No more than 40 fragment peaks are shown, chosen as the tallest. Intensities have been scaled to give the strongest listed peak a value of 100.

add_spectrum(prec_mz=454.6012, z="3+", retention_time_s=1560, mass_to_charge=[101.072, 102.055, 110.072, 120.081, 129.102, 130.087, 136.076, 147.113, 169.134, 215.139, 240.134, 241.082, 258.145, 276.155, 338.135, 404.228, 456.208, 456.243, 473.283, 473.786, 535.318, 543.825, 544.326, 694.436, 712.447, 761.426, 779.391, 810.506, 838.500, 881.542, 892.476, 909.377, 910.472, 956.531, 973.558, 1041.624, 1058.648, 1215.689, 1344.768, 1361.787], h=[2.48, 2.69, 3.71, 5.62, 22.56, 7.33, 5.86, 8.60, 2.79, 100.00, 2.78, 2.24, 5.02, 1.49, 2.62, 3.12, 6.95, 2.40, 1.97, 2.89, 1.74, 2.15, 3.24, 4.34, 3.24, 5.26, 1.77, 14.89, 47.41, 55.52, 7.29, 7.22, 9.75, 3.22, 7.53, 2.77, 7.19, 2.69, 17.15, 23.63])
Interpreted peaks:
m/z 102.06: E immonium
m/z 120.08: F immonium
m/z 129.10: y1-18
m/z 130.09: y1-17
m/z 147.11: y1
m/z 258.15: y2-18
m/z 276.16: y2
m/z 543.83: b9^2
m/z 694.44: b6-18
m/z 712.45: b6
m/z 779.39: y6
m/z 956.53: b8-17
m/z 973.56: b8
m/z 1215.69: b10
m/z 1361.79: prec
Interpretation: KRIGKENFIEK
Confidence: 90%
Mods: none | Monoisotopic mass: 1360.7827 Da | Mass error: -0.7 ppm | Backbone bonds with an ion: 5 of 10 | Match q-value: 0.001 | Protein: General vesicular transport factor p115 (USO1, O60763) | Residues: 570-580 | Protein's organism: Homo sapiens | Measured neutral mass: 1360.782 Da

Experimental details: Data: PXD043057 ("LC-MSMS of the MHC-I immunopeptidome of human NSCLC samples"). The sample analysed here came from Homo sapiens. The sample: material: lung tumor tissue; clinical group: non-small cell lung carcinoma; extract: MHC class I immunoprecipitation (W6/32), eluted peptides. Measurement was carried out with no protease digestion. Note that the instrument was orbitrap.